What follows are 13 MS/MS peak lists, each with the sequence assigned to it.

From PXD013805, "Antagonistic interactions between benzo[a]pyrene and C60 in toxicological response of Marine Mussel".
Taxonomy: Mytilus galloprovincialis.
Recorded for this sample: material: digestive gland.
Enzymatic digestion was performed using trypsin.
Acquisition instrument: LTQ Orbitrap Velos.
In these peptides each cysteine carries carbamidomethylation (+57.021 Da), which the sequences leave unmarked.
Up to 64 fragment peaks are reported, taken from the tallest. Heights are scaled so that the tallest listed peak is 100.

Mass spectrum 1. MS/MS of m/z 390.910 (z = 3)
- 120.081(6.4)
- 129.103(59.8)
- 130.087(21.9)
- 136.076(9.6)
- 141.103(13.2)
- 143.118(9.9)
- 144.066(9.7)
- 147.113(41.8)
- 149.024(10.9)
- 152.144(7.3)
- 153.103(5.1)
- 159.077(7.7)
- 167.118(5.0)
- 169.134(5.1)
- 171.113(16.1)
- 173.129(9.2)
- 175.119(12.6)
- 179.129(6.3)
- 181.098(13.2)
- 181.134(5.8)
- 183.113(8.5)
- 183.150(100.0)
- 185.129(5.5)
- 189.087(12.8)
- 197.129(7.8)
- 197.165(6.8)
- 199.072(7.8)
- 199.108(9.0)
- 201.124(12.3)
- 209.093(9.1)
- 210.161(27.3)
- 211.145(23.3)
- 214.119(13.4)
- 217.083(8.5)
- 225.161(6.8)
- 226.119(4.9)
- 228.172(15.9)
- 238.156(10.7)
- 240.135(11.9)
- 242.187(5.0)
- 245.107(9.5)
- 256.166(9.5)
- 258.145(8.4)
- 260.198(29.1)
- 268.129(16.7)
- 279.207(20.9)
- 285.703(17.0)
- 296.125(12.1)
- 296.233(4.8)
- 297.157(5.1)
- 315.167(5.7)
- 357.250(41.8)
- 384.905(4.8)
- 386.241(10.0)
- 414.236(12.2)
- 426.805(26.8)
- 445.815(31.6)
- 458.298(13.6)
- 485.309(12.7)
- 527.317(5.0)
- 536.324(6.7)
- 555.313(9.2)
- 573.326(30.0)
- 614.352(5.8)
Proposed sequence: VKVTGLDTPIK
Estimated confidence: secure, 99%
Fragment annotation: y1-H2O = 129.103, y1-NH3 = 130.087, y1 = 147.113, y3^2+ = 179.129, b2-H2O = 210.161, b2-NH3 = 211.145, b2 = 228.172, internal VTG-H2O = 240.135, y2-H2O = 242.187, internal VTG = 258.145, y2 = 260.198, y3 = 357.250, p-H2O^3+ = 384.905, internal KVTG = 386.241, y4 = 458.298, b5 = 485.309, y10-H2O^2+ = 527.317, y10^2+ = 536.324, y5-H2O = 555.313, y5 = 573.326

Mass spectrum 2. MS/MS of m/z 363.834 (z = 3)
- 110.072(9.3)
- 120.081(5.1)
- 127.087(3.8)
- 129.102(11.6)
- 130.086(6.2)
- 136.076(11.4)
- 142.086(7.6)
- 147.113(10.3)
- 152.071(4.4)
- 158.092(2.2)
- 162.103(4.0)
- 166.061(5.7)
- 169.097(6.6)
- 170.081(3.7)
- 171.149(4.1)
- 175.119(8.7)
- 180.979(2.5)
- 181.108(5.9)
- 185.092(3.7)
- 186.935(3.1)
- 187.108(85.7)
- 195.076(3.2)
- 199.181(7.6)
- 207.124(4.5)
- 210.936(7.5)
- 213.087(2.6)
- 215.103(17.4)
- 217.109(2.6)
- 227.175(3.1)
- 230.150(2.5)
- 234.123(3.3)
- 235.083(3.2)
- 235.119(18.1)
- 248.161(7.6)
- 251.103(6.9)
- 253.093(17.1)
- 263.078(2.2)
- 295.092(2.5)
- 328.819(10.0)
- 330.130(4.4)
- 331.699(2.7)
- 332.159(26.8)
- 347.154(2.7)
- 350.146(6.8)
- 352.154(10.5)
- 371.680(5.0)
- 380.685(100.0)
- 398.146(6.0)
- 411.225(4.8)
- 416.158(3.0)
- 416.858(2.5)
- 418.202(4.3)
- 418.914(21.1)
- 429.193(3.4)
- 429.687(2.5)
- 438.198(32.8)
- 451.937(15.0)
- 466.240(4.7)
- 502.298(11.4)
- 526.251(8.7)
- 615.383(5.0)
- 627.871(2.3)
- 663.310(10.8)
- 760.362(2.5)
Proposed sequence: DVDPHDYTK
Estimated confidence: secure, 99%
Fragment annotation: imm(H) = 110.072, y1-H2O = 129.102, y1-NH3 = 130.086, imm(Y) = 136.076, y1 = 147.113, internal DP-CO = 185.092, a2 = 187.108, internal PH-CO = 207.124, internal DP = 213.087, b2 = 215.103, y2-H2O = 230.150, internal PH = 235.119, y2 = 248.161, internal HD = 253.093, b3 = 330.130, y5^2+ = 332.159, internal DPH = 350.146, y6-H2O^2+ = 371.680, y6^2+ = 380.685, y3 = 411.225, internal HDY = 416.158, y7-H2O^2+ = 429.193, y7-NH3^2+ = 429.687, y7^2+ = 438.198, y4 = 526.251, y5 = 663.310, y6 = 760.362

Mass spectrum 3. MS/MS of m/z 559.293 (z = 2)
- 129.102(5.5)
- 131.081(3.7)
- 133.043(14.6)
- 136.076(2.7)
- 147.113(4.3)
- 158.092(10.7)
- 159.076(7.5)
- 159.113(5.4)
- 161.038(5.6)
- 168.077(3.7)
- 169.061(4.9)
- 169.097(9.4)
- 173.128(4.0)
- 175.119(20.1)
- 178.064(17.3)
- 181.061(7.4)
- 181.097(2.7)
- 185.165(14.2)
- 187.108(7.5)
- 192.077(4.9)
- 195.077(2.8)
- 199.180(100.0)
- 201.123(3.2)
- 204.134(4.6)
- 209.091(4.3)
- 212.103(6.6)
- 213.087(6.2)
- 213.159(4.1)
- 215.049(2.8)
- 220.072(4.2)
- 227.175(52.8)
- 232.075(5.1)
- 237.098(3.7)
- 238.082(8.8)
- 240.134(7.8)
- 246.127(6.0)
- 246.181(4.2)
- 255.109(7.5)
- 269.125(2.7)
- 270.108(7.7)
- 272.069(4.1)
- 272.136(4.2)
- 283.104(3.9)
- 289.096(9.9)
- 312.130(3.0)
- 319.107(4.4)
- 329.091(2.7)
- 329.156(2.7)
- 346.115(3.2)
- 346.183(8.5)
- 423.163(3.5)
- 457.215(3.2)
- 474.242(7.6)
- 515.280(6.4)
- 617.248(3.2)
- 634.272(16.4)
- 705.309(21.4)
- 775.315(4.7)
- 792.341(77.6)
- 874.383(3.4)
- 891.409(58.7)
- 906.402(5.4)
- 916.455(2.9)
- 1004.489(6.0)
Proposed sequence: LLVSACQGNR
Estimated confidence: secure, 99%
Fragment annotation: internal SA-CO = 131.081, imm(C(cam)) = 133.043, y1-NH3 = 158.092, internal SA = 159.076, internal VS-CO = 159.113, internal VS-H2O = 169.097, y1 = 175.119, internal LV-CO = 185.165, internal VS = 187.108, a2 = 199.180, internal LV = 213.159, b2 = 227.175, internal AC = 232.075, y2-NH3 = 272.136, internal CQ = 289.096, internal SAC = 319.107, y3-NH3 = 329.156, internal CQG = 346.115, y3 = 346.183, y4-NH3 = 457.215, y4 = 474.242, y5-NH3 = 617.248, y5 = 634.272, y6 = 705.309, y7-NH3 = 775.315, y7 = 792.341, y8-NH3 = 874.383, y8 = 891.409, y9 = 1004.489

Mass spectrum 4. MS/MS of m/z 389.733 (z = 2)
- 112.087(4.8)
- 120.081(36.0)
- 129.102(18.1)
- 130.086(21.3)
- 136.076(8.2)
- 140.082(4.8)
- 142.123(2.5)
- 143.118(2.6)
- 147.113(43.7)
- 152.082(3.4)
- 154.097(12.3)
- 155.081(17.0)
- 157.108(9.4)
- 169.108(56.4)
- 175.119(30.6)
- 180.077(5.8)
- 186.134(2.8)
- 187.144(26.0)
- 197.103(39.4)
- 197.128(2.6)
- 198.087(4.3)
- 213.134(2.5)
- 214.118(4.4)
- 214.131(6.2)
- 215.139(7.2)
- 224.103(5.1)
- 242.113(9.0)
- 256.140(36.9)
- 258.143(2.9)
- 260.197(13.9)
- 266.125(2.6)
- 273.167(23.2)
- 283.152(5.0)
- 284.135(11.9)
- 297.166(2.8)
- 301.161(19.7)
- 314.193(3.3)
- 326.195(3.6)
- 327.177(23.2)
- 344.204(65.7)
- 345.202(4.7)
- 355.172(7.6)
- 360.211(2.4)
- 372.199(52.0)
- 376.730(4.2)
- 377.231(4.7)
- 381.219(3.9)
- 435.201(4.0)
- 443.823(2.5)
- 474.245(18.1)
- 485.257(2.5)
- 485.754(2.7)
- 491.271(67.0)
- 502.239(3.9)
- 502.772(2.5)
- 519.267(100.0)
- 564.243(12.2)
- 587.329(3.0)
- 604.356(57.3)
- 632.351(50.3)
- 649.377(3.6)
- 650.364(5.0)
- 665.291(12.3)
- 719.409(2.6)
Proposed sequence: RGSAFIK
Estimated confidence: secure, 98%
Fragment annotation: imm(R-NH3) = 112.087, imm(F) = 120.081, y1-H2O = 129.102, y1-NH3 = 130.086, y1 = 147.113, a2 = 186.134, b2-NH3 = 197.103, b2 = 214.131, y2 = 260.197, a3 = 273.167, b3-H2O = 283.152, b3-NH3 = 284.135, b3 = 301.161, a4 = 344.204, b4-NH3 = 355.172, b4 = 372.199, p-NH3^2+ = 381.219, a5 = 491.271, b5-NH3 = 502.239, b5 = 519.267, a6 = 604.356, b6 = 632.351

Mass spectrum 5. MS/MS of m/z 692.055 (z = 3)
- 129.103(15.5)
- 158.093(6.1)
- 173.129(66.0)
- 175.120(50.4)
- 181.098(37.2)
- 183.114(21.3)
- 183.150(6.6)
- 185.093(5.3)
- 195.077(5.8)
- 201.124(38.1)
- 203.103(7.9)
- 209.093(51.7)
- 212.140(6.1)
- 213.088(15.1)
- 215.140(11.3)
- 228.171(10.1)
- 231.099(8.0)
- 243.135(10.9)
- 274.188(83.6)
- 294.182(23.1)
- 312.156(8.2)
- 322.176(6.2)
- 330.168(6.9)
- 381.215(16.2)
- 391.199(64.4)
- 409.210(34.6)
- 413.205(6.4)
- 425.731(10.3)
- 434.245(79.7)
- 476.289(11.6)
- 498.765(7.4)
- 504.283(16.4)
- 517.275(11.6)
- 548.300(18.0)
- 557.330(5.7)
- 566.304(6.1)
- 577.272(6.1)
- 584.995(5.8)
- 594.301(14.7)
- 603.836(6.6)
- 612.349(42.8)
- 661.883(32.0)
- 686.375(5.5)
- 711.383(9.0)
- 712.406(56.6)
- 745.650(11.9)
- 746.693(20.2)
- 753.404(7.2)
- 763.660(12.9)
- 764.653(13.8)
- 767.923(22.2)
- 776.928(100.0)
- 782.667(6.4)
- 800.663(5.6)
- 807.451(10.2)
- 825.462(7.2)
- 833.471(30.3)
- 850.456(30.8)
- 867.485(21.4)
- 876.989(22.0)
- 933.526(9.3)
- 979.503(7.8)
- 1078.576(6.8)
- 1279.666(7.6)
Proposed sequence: [-17.0265]-QPLSIETVKVEPPRGGEVR
Estimated confidence: secure, 99%
Fragment annotation: y1-NH3 = 158.093, internal LS-CO = 173.129, y1 = 175.120, a2 = 181.098, internal LS-H2O = 183.114, internal LS = 201.124, internal ET-CO = 203.103, b2 = 209.093, internal ET-H2O = 213.088, internal IE-CO = 215.140, internal VK = 228.171, internal ET = 231.099, internal IE = 243.135, y2 = 274.188, a3 = 294.182, internal SIE-H2O = 312.156, b3 = 322.176, internal SIE = 330.168, a4 = 381.215, b4-H2O = 391.199, b4 = 409.210, y8-NH3^2+ = 425.731, y8^2+ = 434.245, y9^2+ = 498.765, b5-H2O = 504.283, y5 = 517.275, y10^2+ = 548.300, y16^3+ = 584.995, internal PPRGGE = 594.301, y11-NH3^2+ = 603.836, y11^2+ = 612.349, y12^2+ = 661.883, p-NH3^3+ = 686.375, y13^2+ = 712.406, y7-NH3 = 753.404, y14-H2O^2+ = 767.923, y14^2+ = 776.928, y15^2+ = 833.471, y8-NH3 = 850.456, y8 = 867.485, y16^2+ = 876.989, y17^2+ = 933.526, y9-NH3 = 979.503, y10-NH3 = 1078.576

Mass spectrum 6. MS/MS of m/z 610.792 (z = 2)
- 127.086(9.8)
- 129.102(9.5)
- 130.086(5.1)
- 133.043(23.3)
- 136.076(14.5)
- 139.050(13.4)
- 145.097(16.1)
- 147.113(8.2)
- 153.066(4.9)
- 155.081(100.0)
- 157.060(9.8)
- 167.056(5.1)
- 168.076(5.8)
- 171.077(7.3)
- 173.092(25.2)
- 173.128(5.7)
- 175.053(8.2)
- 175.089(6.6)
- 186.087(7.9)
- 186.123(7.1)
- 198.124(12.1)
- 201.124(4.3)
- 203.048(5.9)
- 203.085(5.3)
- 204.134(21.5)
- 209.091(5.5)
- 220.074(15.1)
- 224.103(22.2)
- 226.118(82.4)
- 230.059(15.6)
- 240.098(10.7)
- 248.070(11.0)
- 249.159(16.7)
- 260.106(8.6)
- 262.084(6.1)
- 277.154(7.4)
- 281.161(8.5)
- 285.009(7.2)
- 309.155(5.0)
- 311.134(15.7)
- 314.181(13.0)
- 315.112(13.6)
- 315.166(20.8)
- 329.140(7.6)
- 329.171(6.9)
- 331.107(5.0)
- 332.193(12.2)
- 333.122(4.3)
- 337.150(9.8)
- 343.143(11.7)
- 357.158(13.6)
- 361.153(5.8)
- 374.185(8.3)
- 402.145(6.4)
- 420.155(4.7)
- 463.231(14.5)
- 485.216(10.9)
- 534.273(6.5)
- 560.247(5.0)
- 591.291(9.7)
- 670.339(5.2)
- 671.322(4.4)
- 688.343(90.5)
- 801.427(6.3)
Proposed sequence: ATCSLPGAMQGK
Estimated confidence: secure, 99%
Fragment annotation: y1-H2O = 129.102, y1-NH3 = 130.086, imm(C(cam)) = 133.043, a2 = 145.097, y1 = 147.113, b2-H2O = 155.081, b2 = 173.092, internal SL-CO = 173.128, internal AM-CO = 175.089, internal QG = 186.087, y2-H2O = 186.123, internal SL = 201.124, internal AM = 203.085, y2 = 204.134, internal CS-CO = 220.074, internal PGA = 226.118, internal CS-H2O = 230.059, internal CS = 248.070, internal MQ = 260.106, internal TC = 262.084, y3-H2O = 314.181, b3-H2O = 315.112, y3-NH3 = 315.166, y3 = 332.193, b3 = 333.122, internal CSL-H2O = 343.143, internal PGAM = 357.158, internal CSL = 361.153, b4-H2O = 402.145, b4 = 420.155, y4 = 463.231, internal PGAMQ = 485.216, y5 = 534.273, y6 = 591.291, y7-NH3 = 671.322, y7 = 688.343, y8 = 801.427

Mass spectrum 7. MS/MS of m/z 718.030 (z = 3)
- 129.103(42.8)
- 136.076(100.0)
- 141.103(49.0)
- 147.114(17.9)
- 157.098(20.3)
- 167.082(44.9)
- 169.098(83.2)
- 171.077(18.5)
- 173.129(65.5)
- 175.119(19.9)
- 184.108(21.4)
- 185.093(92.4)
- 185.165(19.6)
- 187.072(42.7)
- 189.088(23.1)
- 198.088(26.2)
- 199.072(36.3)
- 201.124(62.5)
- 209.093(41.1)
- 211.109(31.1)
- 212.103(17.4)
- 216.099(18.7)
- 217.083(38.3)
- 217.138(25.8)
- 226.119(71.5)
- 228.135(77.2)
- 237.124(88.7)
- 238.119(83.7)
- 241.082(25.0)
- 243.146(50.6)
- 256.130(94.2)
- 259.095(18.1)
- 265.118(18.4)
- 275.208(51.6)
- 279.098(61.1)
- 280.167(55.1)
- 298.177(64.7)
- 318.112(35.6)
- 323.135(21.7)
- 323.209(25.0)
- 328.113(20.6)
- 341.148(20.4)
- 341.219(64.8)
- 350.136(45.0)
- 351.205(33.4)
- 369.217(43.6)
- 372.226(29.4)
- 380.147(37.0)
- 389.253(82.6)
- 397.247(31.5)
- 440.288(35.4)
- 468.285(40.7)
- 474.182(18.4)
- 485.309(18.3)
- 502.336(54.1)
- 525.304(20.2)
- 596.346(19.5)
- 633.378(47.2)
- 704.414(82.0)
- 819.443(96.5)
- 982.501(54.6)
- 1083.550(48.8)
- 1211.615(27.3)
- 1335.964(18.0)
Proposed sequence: APSIVQSEEGATYDAMLNKK
Estimated confidence: secure, 99%
Fragment annotation: y1-H2O = 129.103, imm(Y) = 136.076, a2 = 141.103, y1 = 147.114, internal PS-CO = 157.098, internal PS-H2O = 167.082, b2 = 169.098, internal SI-CO = 173.129, internal PS = 185.093, internal EG = 187.072, internal SE-CO = 189.088, internal QS-H2O = 198.088, internal SE-H2O = 199.072, internal SI = 201.124, internal QS = 216.099, internal SE = 217.083, a3 = 228.135, internal TY-CO = 237.124, b3-H2O = 238.119, internal EE-H2O = 241.082, internal NK = 243.146, b3 = 256.130, internal EE = 259.095, internal TY = 265.118, y2 = 275.208, internal YD = 279.098, internal PSI-H2O = 280.167, internal PSI = 298.177, internal DAM = 318.112, a4 = 341.219, internal YDA = 350.136, b4-H2O = 351.205, b4 = 369.217, y3-NH3 = 372.226, internal TYD = 380.147, y3 = 389.253, internal PSIV = 397.247, a5 = 440.288, b5 = 468.285, internal QSEE = 474.182, y4-NH3 = 485.309, y4 = 502.336, internal PSIVQ = 525.304, b6 = 596.346, y5 = 633.378, y6 = 704.414, y7 = 819.443, y8 = 982.501, y9 = 1083.550, y11 = 1211.615

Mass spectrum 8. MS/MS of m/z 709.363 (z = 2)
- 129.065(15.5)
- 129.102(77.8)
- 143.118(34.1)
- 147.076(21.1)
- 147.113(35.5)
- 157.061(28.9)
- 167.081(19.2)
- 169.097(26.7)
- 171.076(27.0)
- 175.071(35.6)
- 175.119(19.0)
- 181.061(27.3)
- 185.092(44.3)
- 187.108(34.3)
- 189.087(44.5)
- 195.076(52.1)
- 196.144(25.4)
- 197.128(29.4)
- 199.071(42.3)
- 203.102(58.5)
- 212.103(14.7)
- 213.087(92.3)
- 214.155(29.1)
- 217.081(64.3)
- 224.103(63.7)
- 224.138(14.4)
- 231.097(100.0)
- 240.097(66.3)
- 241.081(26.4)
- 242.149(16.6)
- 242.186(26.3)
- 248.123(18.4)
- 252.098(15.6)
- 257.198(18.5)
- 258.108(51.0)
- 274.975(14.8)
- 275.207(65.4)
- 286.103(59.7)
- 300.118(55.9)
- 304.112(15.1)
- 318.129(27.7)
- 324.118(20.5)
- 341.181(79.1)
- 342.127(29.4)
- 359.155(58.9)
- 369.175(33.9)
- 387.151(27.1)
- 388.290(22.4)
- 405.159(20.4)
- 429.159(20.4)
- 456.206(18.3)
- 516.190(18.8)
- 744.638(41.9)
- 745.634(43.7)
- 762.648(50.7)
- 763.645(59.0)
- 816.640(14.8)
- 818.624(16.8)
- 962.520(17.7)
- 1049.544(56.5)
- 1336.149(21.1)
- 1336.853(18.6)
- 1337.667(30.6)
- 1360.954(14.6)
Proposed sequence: [-17.0265]-QSAVSSETEQLKK
Estimated confidence: secure, 99%
Fragment annotation: y1-H2O = 129.102, y1 = 147.113, a2 = 171.076, b2-H2O = 181.061, b2 = 199.071, b3-H2O = 252.098, y2-H2O = 257.198, y2 = 275.207, a4 = 341.181, b4 = 369.175, y3 = 388.290, b5 = 456.206, y8 = 962.520, y9 = 1049.544

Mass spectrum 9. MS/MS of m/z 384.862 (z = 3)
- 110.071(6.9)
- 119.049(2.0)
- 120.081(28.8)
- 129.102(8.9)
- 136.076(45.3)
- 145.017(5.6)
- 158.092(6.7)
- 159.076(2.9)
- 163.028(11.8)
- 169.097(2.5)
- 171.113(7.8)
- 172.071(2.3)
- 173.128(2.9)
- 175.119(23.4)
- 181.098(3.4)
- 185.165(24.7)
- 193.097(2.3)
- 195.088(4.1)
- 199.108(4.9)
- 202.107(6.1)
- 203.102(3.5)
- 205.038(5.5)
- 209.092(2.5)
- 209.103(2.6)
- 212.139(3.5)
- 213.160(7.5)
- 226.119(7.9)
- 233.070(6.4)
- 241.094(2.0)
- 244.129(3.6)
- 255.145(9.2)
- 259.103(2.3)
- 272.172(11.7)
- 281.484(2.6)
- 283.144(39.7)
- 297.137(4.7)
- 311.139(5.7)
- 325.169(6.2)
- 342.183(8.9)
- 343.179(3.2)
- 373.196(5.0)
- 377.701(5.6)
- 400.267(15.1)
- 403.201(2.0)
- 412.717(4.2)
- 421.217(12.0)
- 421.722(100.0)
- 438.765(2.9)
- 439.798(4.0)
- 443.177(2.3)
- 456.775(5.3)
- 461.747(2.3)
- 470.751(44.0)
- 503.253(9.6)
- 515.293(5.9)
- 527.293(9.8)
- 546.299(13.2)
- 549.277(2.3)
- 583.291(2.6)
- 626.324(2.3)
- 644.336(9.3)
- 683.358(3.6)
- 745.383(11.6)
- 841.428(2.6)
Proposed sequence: FYPTEDKPR
Estimated confidence: secure, 99%
Fragment annotation: imm(F) = 120.081, imm(Y) = 136.076, y1-NH3 = 158.092, internal PT-CO = 171.113, y1 = 175.119, internal PT-H2O = 181.098, internal PT = 199.108, internal DK = 244.129, y2-NH3 = 255.145, y2 = 272.172, y7^3+ = 281.484, a2 = 283.144, b2 = 311.139, y6^2+ = 373.196, y3 = 400.267, y7-H2O^2+ = 412.717, y7^2+ = 421.722, internal PTED = 443.177, y8^2+ = 503.253, y4 = 515.293, y5-H2O = 626.324, y5 = 644.336, y6 = 745.383

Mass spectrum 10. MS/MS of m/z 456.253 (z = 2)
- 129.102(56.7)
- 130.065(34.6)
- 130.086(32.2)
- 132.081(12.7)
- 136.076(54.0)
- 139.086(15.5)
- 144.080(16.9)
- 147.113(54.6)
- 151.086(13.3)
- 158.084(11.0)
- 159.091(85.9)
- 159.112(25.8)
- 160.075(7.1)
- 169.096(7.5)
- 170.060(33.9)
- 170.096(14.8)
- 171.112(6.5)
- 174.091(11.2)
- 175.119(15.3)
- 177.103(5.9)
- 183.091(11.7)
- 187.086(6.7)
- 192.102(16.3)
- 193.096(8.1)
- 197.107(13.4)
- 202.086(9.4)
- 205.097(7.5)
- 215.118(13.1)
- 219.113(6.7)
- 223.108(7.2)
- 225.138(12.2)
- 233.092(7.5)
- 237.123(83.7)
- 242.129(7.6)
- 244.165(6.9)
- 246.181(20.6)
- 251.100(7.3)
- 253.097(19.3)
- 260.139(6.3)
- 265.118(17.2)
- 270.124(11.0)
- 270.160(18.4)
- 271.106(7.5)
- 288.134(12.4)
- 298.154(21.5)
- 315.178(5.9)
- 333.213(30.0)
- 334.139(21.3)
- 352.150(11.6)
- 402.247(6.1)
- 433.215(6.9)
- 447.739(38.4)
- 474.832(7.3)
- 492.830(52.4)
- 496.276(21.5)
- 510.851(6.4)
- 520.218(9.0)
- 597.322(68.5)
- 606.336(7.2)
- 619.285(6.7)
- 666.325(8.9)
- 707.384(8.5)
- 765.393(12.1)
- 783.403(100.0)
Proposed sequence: KWTYSVK
Estimated confidence: secure, 99%
Fragment annotation: y1-H2O = 129.102, y1-NH3 = 130.086, imm(Y) = 136.076, y1 = 147.113, imm(W) = 159.091, internal YS-CO = 223.108, internal YS-H2O = 233.092, internal TY-CO = 237.123, y2 = 246.181, internal YS = 251.100, internal WT-CO = 260.139, internal TY = 265.118, internal WT-H2O = 270.124, internal WT = 288.134, b2-NH3 = 298.154, b2 = 315.178, y3 = 333.213, internal TYS-H2O = 334.139, internal TYS = 352.150, p-NH3^2+ = 447.739, y4 = 496.276, y5 = 597.322, b5 = 666.325, b6 = 765.393, y6 = 783.403

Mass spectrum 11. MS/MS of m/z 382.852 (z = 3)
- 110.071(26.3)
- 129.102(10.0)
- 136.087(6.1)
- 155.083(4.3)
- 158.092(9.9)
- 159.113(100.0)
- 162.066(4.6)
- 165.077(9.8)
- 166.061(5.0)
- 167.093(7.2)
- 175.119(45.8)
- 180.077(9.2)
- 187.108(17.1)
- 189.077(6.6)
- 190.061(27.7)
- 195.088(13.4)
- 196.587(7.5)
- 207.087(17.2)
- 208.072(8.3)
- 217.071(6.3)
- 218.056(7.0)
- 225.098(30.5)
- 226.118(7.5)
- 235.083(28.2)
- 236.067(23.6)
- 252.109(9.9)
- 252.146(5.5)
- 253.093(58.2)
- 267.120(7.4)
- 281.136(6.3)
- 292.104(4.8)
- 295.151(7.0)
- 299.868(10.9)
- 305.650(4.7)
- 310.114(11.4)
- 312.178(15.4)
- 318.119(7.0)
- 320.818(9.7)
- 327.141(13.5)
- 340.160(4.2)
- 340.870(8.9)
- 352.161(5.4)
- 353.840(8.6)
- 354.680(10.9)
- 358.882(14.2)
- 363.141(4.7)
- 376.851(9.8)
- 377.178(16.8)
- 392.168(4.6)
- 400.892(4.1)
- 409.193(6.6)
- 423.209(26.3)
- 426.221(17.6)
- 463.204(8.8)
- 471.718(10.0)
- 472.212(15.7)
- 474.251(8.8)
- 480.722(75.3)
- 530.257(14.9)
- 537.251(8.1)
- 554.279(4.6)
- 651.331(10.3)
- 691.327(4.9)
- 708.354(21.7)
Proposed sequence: SVDHGPQNHR
Estimated confidence: secure, 99%
Fragment annotation: imm(H) = 110.071, internal GP = 155.083, y1-NH3 = 158.092, a2 = 159.113, internal HG-CO = 167.093, y1 = 175.119, b2 = 187.108, internal HG = 195.088, internal DH-CO = 225.098, internal PQ = 226.118, internal NH = 252.109, internal DH = 253.093, y2-NH3 = 295.151, internal DHG = 310.114, y2 = 312.178, y8^3+ = 320.818, internal PQN = 340.160, b7-H2O^2+ = 352.161, y9^3+ = 353.840, y6^2+ = 354.680, p-H2O^3+ = 376.851, p-NH3^3+ = 377.178, y3-NH3 = 409.193, y7^2+ = 423.209, y3 = 426.221, y8-H2O^2+ = 471.718, y8-NH3^2+ = 472.212, y8^2+ = 480.722, y9^2+ = 530.257, y4-NH3 = 537.251, y4 = 554.279, y5 = 651.331, y6-NH3 = 691.327, y6 = 708.354

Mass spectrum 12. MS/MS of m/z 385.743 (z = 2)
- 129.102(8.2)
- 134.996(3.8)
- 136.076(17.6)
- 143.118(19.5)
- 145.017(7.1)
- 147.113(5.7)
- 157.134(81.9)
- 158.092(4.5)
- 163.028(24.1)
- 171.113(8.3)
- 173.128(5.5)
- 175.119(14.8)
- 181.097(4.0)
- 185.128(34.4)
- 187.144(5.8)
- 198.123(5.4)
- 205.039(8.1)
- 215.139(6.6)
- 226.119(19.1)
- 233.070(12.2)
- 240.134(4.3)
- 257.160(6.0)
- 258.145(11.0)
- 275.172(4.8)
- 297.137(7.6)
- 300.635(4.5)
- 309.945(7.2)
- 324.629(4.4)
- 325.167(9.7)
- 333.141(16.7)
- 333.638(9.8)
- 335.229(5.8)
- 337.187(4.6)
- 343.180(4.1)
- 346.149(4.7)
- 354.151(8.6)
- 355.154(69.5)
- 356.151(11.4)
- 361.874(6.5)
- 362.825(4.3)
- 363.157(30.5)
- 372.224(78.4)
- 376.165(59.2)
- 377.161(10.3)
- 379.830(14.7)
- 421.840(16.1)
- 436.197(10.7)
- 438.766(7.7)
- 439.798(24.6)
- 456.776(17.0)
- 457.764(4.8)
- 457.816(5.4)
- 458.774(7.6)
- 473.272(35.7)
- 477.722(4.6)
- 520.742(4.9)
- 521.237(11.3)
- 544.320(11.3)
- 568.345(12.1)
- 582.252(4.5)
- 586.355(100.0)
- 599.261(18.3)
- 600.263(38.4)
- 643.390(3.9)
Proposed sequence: AIITPQK
Estimated confidence: probable, 95%
Fragment annotation: y1-H2O = 129.102, y1 = 147.113, a2 = 157.134, b2 = 185.128, y2-H2O = 257.160, y2-NH3 = 258.145, y2 = 275.172, y3 = 372.224, y4 = 473.272, y5-H2O = 568.345, y5 = 586.355

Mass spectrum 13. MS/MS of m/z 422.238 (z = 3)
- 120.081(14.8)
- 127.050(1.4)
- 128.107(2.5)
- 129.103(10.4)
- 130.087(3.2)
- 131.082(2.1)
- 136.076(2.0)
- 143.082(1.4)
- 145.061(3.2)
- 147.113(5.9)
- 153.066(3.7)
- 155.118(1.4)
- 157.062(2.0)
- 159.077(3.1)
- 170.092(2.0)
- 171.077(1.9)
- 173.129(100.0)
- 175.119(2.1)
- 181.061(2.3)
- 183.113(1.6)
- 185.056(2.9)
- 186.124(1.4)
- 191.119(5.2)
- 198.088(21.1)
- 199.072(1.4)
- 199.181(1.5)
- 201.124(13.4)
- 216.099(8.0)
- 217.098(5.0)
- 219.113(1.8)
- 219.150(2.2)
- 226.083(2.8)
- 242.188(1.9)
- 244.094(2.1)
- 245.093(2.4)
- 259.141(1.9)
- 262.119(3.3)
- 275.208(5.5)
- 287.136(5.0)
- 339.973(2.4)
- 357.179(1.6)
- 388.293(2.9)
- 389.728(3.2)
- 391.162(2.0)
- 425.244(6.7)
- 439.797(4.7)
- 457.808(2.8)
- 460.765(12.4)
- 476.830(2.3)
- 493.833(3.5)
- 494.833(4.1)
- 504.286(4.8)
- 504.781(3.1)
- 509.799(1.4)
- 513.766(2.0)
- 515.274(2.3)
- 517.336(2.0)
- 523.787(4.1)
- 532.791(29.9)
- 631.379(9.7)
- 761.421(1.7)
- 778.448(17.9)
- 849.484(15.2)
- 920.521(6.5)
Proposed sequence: SIGSAAFNELKK
Estimated confidence: secure, 99%
Fragment annotation: imm(F) = 120.081, internal GS-H2O = 127.050, y1-H2O = 129.103, y1-NH3 = 130.087, internal SA-CO = 131.082, internal AA = 143.082, internal GS = 145.061, y1 = 147.113, internal SA = 159.077, a2 = 173.129, b2-H2O = 183.113, internal AF-CO = 191.119, internal GSA-H2O = 198.088, b2 = 201.124, internal GSA = 216.099, internal AF = 219.113, internal NE-H2O = 226.083, internal LK = 242.188, internal NE = 244.094, internal FN = 262.119, y2 = 275.208, internal GSAA = 287.136, internal NEL = 357.179, y3 = 388.293, y6^2+ = 389.728, internal FNE = 391.162, y7^2+ = 425.244, y8^2+ = 460.765, y9^2+ = 504.286, y4 = 517.336, y10-H2O^2+ = 523.787, y10^2+ = 532.791, y5 = 631.379, y6-NH3 = 761.421, y6 = 778.448, y7 = 849.484, y8 = 920.521